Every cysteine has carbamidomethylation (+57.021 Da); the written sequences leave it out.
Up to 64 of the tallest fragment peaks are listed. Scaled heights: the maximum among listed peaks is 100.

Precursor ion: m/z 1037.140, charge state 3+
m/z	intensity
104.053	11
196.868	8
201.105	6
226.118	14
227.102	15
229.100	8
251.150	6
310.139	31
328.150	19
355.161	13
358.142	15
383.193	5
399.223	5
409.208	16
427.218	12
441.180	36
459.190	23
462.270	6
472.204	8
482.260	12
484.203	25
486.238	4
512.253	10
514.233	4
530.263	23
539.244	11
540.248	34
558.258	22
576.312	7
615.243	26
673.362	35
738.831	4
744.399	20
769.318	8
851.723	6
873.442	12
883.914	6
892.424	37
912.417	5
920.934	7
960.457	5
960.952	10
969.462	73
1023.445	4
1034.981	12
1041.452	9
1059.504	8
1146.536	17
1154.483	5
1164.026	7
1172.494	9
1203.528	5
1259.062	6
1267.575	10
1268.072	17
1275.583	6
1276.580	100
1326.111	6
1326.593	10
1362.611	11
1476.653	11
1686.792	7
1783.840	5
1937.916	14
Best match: MPETVPQEEMPGPPLNSESGEEAPTGRDK 0.99
Formula: C129H205N35O50S2
Calculated monoisotopic mass: 3108.4016 Da
Precursor neutral mass: 3108.398 Da
Labelled peaks:
y24^2: 1276.58
y19^2: 969.46
y17^2: 892.42
b4-18: 441.18
y6: 673.36
b5-18: 540.25
internal PET-18: 310.14
internal PQEEM: 615.24
internal PQEE: 484.20
a5: 530.26
b4: 459.19
b5: 558.26
y7: 744.40
internal PET: 328.15
y24-17^2: 1268.07
y11: 1146.54
b3: 358.14
internal PE: 227.10
internal PQ: 226.12
y19: 1937.92
internal PQE: 355.16
y20^2: 1034.98
internal PETV: 427.22
y8: 873.44
y13: 1362.61
y14: 1476.65
immonium M: 104.05
y19-17^2: 960.95
y24-18^2: 1267.58
b9: 1041.45
b10: 1172.49
y10: 1059.50
b2: 229.10
y16: 1686.79
y5: 576.31
y22^2: 1164.03
y18^2: 920.93
internal PGPPL: 462.27
y17-17^2: 883.91
a2: 201.11
y12: 1275.58
y25^2: 1326.11
b8: 912.42
y19-18^2: 960.46
y17: 1783.84
b10-18: 1154.48
y14^2: 738.83
b9-18: 1023.45

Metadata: Material from Homo sapiens was analysed. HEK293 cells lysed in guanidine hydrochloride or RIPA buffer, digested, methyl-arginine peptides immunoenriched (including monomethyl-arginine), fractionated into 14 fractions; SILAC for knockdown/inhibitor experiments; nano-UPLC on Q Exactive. Sample details: strain: HEK293; material: cells; extract: total proteome; method: SILAC labelling; fraction: 08. Protein digestion was performed with trypsin. The experiment used HCD for fragmentation.